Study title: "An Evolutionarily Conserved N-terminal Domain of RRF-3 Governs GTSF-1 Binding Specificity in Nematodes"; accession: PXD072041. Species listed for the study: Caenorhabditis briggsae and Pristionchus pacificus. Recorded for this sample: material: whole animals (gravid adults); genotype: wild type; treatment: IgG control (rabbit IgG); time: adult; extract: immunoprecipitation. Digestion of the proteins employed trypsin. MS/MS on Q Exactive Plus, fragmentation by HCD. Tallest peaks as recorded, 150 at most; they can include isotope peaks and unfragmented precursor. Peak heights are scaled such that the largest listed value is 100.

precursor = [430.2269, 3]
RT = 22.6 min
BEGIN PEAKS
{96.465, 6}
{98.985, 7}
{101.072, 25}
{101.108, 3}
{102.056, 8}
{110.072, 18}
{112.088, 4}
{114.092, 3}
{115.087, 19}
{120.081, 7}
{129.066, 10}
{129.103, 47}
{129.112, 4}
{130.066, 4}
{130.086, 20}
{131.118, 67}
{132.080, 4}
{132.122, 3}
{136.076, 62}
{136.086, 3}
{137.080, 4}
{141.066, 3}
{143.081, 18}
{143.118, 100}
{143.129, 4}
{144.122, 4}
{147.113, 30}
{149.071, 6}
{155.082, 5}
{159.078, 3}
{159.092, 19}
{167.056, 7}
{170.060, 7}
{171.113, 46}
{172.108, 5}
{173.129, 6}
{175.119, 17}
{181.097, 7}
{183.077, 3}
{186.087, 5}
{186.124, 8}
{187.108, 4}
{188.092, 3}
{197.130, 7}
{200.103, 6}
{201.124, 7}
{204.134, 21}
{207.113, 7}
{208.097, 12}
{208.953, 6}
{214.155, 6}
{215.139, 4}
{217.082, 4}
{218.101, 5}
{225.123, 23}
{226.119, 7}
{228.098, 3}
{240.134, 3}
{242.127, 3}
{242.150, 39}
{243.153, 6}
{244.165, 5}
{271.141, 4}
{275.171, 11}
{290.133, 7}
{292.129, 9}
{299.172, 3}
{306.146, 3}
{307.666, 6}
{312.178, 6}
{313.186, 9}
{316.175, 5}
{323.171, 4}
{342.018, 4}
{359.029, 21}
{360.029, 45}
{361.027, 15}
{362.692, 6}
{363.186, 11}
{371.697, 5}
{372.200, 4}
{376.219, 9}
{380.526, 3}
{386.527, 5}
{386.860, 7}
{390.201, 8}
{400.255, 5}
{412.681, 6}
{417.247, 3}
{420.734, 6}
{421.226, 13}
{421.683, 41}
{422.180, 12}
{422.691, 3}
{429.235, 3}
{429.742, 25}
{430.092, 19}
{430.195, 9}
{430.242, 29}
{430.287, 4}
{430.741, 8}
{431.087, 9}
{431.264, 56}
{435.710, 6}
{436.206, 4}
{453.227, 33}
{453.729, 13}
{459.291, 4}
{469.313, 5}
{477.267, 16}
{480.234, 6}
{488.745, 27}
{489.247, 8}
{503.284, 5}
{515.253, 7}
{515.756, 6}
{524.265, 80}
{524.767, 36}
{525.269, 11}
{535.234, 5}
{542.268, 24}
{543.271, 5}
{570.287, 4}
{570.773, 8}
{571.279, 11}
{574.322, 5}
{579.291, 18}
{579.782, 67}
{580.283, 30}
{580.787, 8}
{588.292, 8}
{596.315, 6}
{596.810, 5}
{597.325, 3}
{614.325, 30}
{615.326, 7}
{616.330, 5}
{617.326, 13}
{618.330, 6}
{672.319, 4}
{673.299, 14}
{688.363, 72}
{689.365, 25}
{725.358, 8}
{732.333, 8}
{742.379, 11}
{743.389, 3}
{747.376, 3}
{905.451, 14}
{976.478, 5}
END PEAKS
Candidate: LQAAYQHTTAGK
Estimated probability: 99%
Alternatives: -
Mass error: +1.3 ppm
Intensity explained: 43%
Bond coverage: 11 of 11
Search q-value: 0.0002
Protein: Copa-1 (WBGene00093474, A0A2A6BLS7)
Residues: 1336-1347
Organism: Pristionchus pacificus
Precursor neutral mass: 1287.659 Da
Order taken from the database: none
Peak labels: 524.27 -> y10 2+, 579.78 -> y11-NH3 2+, 136.08 -> immonium Y, 129.10 -> y1-H2O, 242.15 -> b2, 524.77 -> y10 2+ iso1, 453.23 -> y8 2+, 614.33 -> y6, 580.28 -> y11-NH3 2+ iso1, 147.11 -> y1, 488.75 -> y9 2+, 101.07 -> immonium Q, 225.12 -> b2-NH3, 204.13 -> y2, 130.09 -> y1-NH3, 579.29 -> y11-H2O 2+, 110.07 -> immonium H, 477.27 -> y5, 905.45 -> y8, 453.73 -> y8 2+ iso1, 363.19 -> y7-NH3 2+, 525.27 -> y10 2+ iso2, 742.38 -> y7, 275.17 -> y3, 376.22 -> y4, 313.19 -> b3, 588.29 -> y11 2+, 489.25 -> y9 2+ iso1, 580.79 -> y11-NH3 2+ iso2, 186.12 -> y2-H2O, 725.36 -> y7-NH3, 515.25 -> y10-H2O 2+, 615.33 -> y6 iso1, 480.23 -> y9-NH3 2+, 596.32 -> y6-H2O, 214.16 -> a2, 307.67 -> y6 2+, 362.69 -> y7-H2O 2+, 515.76 -> y10-H2O 2+ iso1, 243.15 -> b2 iso1, 976.48 -> y9, 371.70 -> y7 2+, 616.33 -> y6 iso2, 137.08 -> immonium Y iso1, 187.11 -> y2-NH3, 271.14 -> internal QAA, 372.20 -> y7 2+ iso1, 306.15 -> internal AAY, 101.11 -> immonium K